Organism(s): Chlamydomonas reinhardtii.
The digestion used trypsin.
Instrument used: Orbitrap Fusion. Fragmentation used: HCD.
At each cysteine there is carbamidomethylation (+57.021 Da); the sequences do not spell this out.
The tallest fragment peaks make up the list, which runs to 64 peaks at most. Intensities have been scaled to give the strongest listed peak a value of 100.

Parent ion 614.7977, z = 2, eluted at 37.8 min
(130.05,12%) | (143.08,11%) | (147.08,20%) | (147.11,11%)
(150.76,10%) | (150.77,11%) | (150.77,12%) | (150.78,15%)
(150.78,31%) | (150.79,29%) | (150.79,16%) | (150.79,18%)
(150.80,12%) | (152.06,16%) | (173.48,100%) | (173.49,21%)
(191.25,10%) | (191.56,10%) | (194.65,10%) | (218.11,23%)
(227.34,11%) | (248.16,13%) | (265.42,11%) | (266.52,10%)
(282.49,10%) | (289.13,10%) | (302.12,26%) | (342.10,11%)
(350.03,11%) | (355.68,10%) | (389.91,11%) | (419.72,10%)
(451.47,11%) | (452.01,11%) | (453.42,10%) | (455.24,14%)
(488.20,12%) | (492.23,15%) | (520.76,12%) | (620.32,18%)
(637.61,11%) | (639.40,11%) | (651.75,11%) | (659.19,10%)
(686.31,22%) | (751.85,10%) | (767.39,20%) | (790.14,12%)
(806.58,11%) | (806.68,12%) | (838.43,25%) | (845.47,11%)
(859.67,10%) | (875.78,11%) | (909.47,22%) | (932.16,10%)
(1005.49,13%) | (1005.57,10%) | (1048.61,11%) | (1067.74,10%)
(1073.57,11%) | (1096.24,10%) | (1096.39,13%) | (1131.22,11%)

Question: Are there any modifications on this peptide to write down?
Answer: No, none to report.

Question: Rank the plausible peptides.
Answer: STMAAFKDETK
Confidence: almost certain

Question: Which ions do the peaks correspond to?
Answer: b3-H2O+ 302.12, y7+ 838.43, y8+ 909.47, y6+ 767.39, y5+ 620.32, y4+ 492.23, y8++ 455.24, y2+ 248.16, y9++ 520.76, y1+ 147.11, y7++ 419.72

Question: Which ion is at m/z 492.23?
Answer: m/z 492.23 is y4+: the last 4 residues (DETK), charge 1+.

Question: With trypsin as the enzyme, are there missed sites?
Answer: missed=1; after K7.